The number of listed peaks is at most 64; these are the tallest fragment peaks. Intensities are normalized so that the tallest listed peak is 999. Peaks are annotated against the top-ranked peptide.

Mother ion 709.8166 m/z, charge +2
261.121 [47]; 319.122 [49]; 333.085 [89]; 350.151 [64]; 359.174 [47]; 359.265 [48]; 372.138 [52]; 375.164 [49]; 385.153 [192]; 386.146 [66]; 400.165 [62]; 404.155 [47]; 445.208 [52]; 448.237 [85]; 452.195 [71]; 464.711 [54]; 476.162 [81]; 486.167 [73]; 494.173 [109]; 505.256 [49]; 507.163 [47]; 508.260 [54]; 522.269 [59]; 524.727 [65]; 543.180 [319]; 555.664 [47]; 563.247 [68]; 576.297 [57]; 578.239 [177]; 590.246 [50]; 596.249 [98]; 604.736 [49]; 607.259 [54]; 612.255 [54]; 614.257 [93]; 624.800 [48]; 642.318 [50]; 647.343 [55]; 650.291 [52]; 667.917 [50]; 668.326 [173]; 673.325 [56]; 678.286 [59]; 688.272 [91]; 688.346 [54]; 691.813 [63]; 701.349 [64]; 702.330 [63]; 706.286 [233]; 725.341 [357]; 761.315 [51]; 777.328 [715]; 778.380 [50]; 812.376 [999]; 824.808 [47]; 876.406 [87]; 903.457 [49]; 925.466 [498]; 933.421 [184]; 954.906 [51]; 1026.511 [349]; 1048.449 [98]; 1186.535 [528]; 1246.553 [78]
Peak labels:
448.237,y4
476.162,b4-18
494.173,b4
505.256,y5
607.259,b5
650.291,y12-18(2+)
668.326,y6
725.341,y7
812.376,y8
925.466,y9
1026.511,y10
1186.535,y11
Sequence: TMC[Carbamidomethyl]TISGYGATEK (99%)
Elemental formula: C58H95N15O22S2
Theoretical neutral mass: 1417.6218 Da
Precursor error: -2.2 ppm
Matched intensity: 42%
Bond coverage: 8 of 12
Measured neutral mass: 1417.619 Da
Order not shown by the fragments: T1-M2, A10-K13

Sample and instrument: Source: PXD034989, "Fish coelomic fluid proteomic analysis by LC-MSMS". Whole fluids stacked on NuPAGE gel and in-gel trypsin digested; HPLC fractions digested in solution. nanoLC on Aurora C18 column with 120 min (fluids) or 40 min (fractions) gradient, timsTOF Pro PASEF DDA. Digestion enzyme: trypsin. Acquisition was done on timsTOF Pro.